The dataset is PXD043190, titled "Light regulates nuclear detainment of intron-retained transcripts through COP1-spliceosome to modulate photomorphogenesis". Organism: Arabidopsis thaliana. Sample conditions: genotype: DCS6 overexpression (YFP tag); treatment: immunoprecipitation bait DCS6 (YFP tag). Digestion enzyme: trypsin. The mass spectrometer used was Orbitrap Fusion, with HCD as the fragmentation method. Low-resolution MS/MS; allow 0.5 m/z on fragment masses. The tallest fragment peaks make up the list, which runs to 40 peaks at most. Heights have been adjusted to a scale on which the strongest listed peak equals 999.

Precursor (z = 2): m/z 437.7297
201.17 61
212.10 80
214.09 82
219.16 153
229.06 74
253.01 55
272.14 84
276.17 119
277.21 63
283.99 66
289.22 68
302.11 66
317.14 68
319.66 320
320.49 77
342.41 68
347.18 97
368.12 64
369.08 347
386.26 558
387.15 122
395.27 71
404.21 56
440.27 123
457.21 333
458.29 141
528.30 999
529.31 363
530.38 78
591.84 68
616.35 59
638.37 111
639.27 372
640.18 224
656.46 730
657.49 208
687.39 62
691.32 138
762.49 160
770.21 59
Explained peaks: {"201.17": "b2-H2O", "219.16": "b2", "229.06": "y4++", "272.14": "y2-NH3", "289.22": "y2", "347.18": "b3", "386.26": "y3", "387.15": "y3 M+1", "440.27": "y4-NH3", "457.21": "y4", "458.29": "y4 M+1", "528.30": "y5", "529.31": "y5 M+1", "638.37": "y6-H2O", "656.46": "y6", "657.49": "y6 M+1"}
Putative peptide: AFQAAPNR
ID confidence: near certain
Modified residues: none
Elemental formula: C38H59N13O11
Monoisotopic mass: 873.4457 Da
Mass error: -1.0 ppm
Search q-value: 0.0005
Precursor neutral mass: 873.445 Da